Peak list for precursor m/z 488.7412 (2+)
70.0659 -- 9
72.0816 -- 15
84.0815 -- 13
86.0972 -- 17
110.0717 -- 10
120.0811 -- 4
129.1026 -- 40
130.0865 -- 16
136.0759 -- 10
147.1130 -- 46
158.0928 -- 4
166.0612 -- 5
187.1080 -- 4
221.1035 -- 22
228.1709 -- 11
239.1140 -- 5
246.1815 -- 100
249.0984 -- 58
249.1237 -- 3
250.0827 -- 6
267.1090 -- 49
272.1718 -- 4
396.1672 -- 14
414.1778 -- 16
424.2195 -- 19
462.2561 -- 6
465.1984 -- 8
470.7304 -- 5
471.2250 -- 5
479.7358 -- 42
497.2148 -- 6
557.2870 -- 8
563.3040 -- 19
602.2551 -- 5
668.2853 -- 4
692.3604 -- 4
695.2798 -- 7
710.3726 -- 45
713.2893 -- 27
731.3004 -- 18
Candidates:
  EHFTTDVK (0.99)
Calculated mass: 975.4662 Da | Mass error: +1.7 ppm | Matched intensity: 84% | Bonds covered: 6 of 7 | From protein: Uncharacterized protein, isoform C (Dmel\CG11883, A8DY95) | Protein positions: 455-462 | Residues whose order the peaks leave open: T5-D6
Marked peaks: imm. V (72.0816); imm. K-NH3 (84.0815); imm. H (110.0717); imm. F (120.0811); y1-H2O (129.1026); y1-NH3 (130.0865); y1 (147.1130); y2-H2O (228.1709); a2 (239.1140); y2 (246.1815); b2-H2O (249.0984); int(FT) (249.1237); b2 (267.1090); b3-H2O (396.1672); b3 (414.1778); y7++ (424.2195); y4 (462.2561); int(FTTD) (465.1984); parent-H2O++ (479.7358); b4-H2O (497.2148); y5 (563.3040); y6-H2O (692.3604); y6 (710.3726); b6-H2O (713.2893); b6 (731.3004)

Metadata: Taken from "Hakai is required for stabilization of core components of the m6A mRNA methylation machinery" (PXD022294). Organism(s): Drosophila melanogaster. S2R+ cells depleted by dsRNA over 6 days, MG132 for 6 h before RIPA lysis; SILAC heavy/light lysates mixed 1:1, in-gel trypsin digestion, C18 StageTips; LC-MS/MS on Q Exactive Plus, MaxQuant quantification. Conditions of this sample: strain: S2R+; material: cells; silac mix: Hakai knockdown (heavy) vs lacZ control knockdown (light), forward. Proteins were proteolysed with trypsin. Measured on Q Exactive Plus (HCD).